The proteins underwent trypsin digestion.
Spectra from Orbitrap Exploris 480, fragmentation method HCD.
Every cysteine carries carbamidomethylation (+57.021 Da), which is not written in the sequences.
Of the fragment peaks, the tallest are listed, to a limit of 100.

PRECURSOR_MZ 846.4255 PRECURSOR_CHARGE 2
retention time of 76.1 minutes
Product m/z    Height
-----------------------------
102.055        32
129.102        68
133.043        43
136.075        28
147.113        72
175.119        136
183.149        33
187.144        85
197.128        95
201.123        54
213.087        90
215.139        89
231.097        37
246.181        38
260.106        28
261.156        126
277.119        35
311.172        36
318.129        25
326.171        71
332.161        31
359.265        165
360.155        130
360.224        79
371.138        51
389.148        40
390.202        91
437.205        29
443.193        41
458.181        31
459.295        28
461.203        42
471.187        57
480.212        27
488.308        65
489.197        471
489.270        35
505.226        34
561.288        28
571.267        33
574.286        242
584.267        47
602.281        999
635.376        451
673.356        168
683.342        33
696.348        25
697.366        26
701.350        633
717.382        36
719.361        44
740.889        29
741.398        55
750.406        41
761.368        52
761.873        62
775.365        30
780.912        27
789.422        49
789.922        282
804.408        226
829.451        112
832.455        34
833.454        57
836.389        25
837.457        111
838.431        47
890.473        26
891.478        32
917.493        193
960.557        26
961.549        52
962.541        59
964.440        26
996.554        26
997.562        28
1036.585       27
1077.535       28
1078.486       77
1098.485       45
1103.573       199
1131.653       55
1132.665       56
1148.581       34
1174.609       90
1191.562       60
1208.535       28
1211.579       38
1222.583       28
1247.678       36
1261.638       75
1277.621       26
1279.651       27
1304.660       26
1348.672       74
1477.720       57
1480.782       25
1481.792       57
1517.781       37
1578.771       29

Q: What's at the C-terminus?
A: Lysine (K)

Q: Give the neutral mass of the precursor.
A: It comes to 1690.836 Da, via (m/z − 1.00728) × 2.

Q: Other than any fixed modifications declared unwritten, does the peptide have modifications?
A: None to report.

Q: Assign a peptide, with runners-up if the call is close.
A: ITESSAWLSEEVVGGK
Probability: 0.99

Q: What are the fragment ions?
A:
  804.408 y8
  1103.573 y10
  917.493 y9
  261.156 y3
  197.128 b2-H2O
  1174.609 y11
  215.139 b2
  187.144 a2
  360.224 y4
  1261.638 y12
  1348.672 y13
  147.113 y1
  326.171 b3-H2O
  129.102 y1-H2O
  1477.720 y14
  717.382 y7
  571.267 b6-H2O
  102.055 imm(E)
  775.365 b7
  1578.771 y15
  459.295 y5
  318.129 internal TES
Another precursor seems to contribute: EVCLLNQENIMDSK [z=2] - b3 389.148, y4 480.212, y8 964.440, y9 1078.486, y10 1191.562